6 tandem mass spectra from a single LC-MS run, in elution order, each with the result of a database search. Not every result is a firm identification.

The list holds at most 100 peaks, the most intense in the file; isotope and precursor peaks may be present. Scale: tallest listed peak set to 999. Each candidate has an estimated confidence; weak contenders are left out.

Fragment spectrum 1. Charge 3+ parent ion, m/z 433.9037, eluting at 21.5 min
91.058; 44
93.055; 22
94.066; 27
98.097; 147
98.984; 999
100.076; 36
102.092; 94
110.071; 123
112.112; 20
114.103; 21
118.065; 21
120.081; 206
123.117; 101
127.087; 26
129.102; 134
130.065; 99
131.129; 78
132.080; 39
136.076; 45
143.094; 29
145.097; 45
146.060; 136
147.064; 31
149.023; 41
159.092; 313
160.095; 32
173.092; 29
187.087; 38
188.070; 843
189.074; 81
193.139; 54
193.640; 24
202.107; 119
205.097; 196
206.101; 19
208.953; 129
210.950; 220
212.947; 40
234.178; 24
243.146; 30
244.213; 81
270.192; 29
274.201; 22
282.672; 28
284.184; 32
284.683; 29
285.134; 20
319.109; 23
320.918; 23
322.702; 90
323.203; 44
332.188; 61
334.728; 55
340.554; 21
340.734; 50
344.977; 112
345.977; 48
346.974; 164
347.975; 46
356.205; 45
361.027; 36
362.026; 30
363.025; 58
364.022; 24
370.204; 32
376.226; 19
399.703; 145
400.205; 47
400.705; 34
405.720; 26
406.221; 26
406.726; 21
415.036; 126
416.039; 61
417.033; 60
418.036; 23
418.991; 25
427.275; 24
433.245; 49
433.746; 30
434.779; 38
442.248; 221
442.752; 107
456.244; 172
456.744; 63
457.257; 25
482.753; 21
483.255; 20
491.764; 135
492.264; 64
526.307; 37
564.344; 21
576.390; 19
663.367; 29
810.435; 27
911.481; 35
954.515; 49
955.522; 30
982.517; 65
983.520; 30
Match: ATFHQRGIALW
Chance of being right: 0.90
Modifications: none
Error: +0.7 ppm
Bond coverage: 5 of 10
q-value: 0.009
Assigned peaks: 110.071 [imm H], 120.081 [imm F], 145.097 [a2], 159.092 [imm W], 160.095 [imm W isotope], 173.092 [b2], 187.087 [y1-H2O], 205.097 [y1], 206.101 [y1 isotope], 399.703 [b7²⁺], 400.205 [b7²⁺ isotope], 400.705 [b7²⁺ 2nd isotope], 456.244 [b8²⁺], 456.744 [b8²⁺ isotope], 482.753 [b9-H2O²⁺], 483.255 [b9-H2O²⁺ isotope], 491.764 [b9²⁺], 492.264 [b9²⁺ isotope], 911.481 [b8], 982.517 [b9], 983.520 [b9 isotope]

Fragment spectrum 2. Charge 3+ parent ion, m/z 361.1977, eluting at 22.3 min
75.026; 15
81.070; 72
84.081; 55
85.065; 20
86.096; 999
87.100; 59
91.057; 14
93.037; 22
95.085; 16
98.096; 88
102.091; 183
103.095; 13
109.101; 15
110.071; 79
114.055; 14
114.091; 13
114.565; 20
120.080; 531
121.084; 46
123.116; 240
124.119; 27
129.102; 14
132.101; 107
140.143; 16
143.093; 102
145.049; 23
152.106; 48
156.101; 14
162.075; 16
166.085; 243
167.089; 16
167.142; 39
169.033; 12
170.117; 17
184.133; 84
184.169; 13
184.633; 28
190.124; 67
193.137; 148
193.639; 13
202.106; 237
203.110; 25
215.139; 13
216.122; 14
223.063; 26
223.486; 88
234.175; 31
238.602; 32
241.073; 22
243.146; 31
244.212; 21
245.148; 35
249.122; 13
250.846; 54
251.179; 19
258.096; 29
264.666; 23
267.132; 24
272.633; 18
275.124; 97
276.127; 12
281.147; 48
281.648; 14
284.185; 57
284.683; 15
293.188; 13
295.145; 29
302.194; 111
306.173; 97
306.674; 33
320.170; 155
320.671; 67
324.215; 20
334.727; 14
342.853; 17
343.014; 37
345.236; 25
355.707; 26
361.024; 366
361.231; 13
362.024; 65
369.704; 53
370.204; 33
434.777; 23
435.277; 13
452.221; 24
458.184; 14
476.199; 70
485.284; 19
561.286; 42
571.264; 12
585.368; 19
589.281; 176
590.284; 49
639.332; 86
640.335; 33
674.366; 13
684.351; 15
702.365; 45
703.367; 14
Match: HHSNILLTF
Chance of being right: 0.95
Modifications: none
Error: -0.3 ppm
Bond coverage: 6 of 8
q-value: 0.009
Assigned peaks: 86.096 [imm L/I], 87.100 [imm L/I isotope], 110.071 [imm H], 120.080 [imm F], 121.084 [imm F isotope], 166.085 [y1], 167.089 [y1 isotope], 215.139 [int. LT], 238.602 [b4²⁺], 249.122 [y2-H2O], 267.132 [y2], 275.124 [b2], 276.127 [b2 isotope], 295.145 [b5²⁺], 452.221 [int. HSNI], 458.184 [b4-H2O], 476.199 [b4], 561.286 [a5], 589.281 [b5], 590.284 [b5 isotope], 674.366 [a6], 684.351 [b6-H2O], 702.365 [b6], 703.367 [b6 isotope]

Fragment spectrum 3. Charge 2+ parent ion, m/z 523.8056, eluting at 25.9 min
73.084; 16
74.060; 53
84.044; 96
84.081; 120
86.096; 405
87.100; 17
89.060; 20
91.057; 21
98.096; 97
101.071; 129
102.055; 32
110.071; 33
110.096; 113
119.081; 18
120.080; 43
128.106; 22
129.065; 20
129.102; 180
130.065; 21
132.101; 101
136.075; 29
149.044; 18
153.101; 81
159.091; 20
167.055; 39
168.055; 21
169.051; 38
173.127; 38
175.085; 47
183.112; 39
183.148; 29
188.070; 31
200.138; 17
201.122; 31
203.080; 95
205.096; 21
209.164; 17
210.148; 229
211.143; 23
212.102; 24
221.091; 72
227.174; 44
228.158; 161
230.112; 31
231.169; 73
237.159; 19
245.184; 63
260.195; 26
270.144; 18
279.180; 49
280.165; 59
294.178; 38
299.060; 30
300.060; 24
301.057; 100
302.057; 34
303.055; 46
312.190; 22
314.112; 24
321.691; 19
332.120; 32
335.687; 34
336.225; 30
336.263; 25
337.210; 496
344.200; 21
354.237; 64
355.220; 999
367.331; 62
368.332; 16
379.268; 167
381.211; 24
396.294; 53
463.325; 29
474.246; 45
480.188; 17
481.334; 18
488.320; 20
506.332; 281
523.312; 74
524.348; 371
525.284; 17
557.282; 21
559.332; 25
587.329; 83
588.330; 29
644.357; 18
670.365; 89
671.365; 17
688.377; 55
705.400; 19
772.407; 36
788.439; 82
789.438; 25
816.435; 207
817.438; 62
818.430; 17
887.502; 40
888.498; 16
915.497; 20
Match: MRSVLTQVL
Chance of being right: 0.90
Modifications: none
Error: +1.2 ppm
Bond coverage: 5 of 8
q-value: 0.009
Assigned peaks: 74.060 [imm T], 84.044 [imm Q-NH3], 86.096 [imm L/I], 87.100 [imm L/I isotope], 101.071 [imm Q], 132.101 [y1], 231.169 [y2], 335.687 [b6-H2O²⁺], 474.246 [b4], 559.332 [a5], 587.329 [b5], 588.330 [b5 isotope], 670.365 [b6-H2O], 671.365 [b6-H2O isotope], 688.377 [b6], 788.439 [a7], 789.438 [a7 isotope], 816.435 [b7], 817.438 [b7 isotope], 887.502 [a8], 888.498 [a8 isotope], 915.497 [b8]

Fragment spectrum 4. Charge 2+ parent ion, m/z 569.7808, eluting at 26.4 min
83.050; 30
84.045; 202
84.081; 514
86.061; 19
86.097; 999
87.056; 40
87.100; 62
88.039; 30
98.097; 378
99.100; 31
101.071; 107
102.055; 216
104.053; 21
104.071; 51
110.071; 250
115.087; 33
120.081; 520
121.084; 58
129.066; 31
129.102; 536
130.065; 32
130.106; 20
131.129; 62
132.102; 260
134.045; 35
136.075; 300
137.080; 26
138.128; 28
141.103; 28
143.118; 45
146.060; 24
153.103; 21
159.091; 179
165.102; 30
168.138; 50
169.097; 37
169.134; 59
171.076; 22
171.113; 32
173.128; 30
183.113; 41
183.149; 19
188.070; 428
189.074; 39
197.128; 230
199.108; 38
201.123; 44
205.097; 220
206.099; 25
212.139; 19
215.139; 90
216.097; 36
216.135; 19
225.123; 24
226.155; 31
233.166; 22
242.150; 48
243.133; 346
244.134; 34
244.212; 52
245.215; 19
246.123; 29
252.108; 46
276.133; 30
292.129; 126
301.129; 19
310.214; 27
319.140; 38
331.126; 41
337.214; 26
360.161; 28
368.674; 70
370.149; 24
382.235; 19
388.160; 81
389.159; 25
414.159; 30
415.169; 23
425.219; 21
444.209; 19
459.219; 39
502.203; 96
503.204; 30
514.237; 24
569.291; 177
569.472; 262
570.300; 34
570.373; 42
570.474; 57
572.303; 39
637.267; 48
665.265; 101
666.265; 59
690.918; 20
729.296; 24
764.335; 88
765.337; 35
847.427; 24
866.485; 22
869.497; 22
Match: KSQDLFQSW
Chance of being right: 0.40
Assigned peaks: 84.045 [imm Q-NH3], 84.081 [imm K-NH3], 86.097 [imm L/I], 87.100 [imm L/I isotope], 88.039 [imm D], 101.071 [imm Q], 120.081 [imm F], 121.084 [imm F isotope], 159.091 [imm W], 199.108 [b2-NH3], 205.097 [y1], 206.099 [y1 isotope], 216.135 [b2], 292.129 [y2], 331.126 [int. SQD], 444.209 [int. SQDL], 459.219 [b4], 572.303 [b5], 847.427 [b7]

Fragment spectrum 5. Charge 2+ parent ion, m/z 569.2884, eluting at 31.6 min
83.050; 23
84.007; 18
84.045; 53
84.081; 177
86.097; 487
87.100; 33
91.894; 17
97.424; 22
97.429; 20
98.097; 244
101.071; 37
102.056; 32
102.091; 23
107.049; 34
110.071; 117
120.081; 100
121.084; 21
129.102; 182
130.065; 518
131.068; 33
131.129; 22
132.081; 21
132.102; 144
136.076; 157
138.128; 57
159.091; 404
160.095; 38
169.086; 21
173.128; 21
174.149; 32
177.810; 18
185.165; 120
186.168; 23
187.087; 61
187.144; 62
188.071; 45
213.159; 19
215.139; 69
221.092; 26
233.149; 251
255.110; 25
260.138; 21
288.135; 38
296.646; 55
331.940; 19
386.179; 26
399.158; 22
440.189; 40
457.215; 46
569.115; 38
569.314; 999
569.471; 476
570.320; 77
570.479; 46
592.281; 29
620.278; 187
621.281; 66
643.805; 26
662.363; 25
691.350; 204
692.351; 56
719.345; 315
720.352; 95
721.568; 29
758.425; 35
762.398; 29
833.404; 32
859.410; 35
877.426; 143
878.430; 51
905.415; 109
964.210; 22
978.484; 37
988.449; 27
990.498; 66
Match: DRNAYVWTL
Chance of being right: 0.95
Modifications: none
Error: +0.7 ppm
Bond coverage: 6 of 8
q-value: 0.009
Assigned peaks: 86.097 [imm L/I], 87.100 [imm L/I isotope], 132.102 [y1], 136.076 [imm Y], 159.091 [imm W], 160.095 [imm W isotope], 215.139 [y2-H2O], 233.149 [y2], 255.110 [b2-NH3], 260.138 [int. WT-CO], 288.135 [int. WT], 386.179 [b3], 440.189 [b4-NH3], 457.215 [b4], 592.281 [a5], 620.278 [b5], 621.281 [b5 isotope], 691.350 [a6], 692.351 [a6 isotope], 719.345 [b6], 720.352 [b6 isotope]

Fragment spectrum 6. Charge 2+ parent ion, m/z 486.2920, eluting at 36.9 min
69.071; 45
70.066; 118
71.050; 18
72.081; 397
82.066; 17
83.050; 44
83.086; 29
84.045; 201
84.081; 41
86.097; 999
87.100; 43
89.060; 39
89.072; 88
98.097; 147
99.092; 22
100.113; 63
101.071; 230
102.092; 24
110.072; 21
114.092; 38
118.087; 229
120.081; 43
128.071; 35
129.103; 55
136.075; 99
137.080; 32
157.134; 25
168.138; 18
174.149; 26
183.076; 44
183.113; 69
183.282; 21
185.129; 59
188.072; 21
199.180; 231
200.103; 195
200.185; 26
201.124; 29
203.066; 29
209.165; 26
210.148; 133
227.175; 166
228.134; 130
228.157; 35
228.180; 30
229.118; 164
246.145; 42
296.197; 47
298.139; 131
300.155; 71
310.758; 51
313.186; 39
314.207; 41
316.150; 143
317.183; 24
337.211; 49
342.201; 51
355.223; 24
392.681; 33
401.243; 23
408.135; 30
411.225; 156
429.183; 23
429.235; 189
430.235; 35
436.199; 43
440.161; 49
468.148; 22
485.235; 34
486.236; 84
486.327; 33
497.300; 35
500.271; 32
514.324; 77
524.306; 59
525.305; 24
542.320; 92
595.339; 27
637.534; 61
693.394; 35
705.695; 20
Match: ILDSIIAQV
Chance of being right: 0.98
Modifications: none
Error: -0.5 ppm
Bond coverage: 7 of 8
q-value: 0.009
Assigned peaks: 72.081 [imm V], 84.045 [imm Q-NH3], 86.097 [imm L/I], 87.100 [imm L/I isotope], 101.071 [imm Q], 118.087 [y1], 157.134 [int. IA-CO], 183.113 [int. SI-H2O], 185.129 [int. IA], 199.180 [a2], 200.103 [int. AQ], 200.185 [a2 isotope], 201.124 [int. SI], 203.066 [int. DS], 209.165 [b2-H2O], 227.175 [b2], 228.134 [y2-H2O], 228.180 [b2 isotope], 229.118 [y2-NH3], 246.145 [y2], 298.139 [int. LDS-H2O], 300.155 [y3-NH3], 313.186 [int. IAQ], 314.207 [a3], 316.150 [int. LDS], 317.183 [y3], 342.201 [b3], 401.243 [a4], 411.225 [b4-H2O], 429.235 [b4], 430.235 [b4 isotope], 514.324 [a5], 524.306 [b5-H2O], 525.305 [b5-H2O isotope], 542.320 [b5]

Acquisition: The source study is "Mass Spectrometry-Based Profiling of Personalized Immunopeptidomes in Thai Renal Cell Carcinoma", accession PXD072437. Sample source (organism): Homo sapiens. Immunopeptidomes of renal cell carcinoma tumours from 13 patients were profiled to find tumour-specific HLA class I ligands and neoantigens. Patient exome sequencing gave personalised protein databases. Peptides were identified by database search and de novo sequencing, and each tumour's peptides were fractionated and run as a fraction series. Tissue pulverised and lysed; HLA class I complexes immunopurified with W6/32 antibody on Protein G; peptides eluted in 10% acetic acid; offline RP-HPLC into 11 pooled fractions; nano LC-MS/MS on Q Exactive, label-free. The sample: material: kidney tumour tissue; clinical group: renal cell carcinoma; extract: HLA class I immunopeptides (W6/32 immunoprecipitation); fraction: 6. A protease was not used on the sample before the peptides were measured. Mass spectrometer: Q Exactive HF.